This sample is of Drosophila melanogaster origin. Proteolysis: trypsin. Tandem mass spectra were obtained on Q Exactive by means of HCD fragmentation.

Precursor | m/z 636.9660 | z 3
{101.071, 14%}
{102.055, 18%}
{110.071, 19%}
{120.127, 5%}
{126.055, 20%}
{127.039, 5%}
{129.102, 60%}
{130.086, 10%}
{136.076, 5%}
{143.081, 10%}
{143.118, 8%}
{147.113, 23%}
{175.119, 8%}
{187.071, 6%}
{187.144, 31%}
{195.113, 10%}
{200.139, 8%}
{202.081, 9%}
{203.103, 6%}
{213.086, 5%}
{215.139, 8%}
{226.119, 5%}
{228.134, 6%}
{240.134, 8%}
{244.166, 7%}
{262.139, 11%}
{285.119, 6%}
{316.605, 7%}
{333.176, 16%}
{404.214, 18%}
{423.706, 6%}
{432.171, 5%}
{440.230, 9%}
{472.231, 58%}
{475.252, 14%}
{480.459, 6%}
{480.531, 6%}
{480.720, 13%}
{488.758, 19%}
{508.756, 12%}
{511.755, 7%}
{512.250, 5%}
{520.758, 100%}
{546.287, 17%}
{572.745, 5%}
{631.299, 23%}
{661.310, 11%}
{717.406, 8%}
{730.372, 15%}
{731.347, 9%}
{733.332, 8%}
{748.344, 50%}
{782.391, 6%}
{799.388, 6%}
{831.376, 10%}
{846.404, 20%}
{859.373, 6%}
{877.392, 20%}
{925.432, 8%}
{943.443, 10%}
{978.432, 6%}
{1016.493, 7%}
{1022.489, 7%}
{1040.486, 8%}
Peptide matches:
#1 AKGDSTAVSNTESDAAAADK - 99%
Modified residues: none; Elemental formula: C75H125N23O35; Calculated mass: 1907.8708 Da; Matched intensity: 40%; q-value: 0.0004; Protein: Protein DEK (Dek, Q8T0D3); Observed mass: 1907.876 Da
Fragment annotation: [(147.113, "y1"), (262.139, "y2"), (333.176, "y3"), (404.214, "y4"), (475.252, "y5"), (546.287, "y6"), (661.310, "y7"), (748.344, "y8"), (877.392, "y9"), (978.432, "y10"), (200.139, "b2"), (631.299, "b7"), (730.372, "b8"), (129.102, "y1-H2O"), (130.086, "y1-NH3"), (859.373, "y9-H2O"), (480.720, "y10-H2O++"), (240.134, "b3-NH3"), (799.388, "b9-H2O"), (432.171, "internal SNTE"), (102.055, "Imm-E")]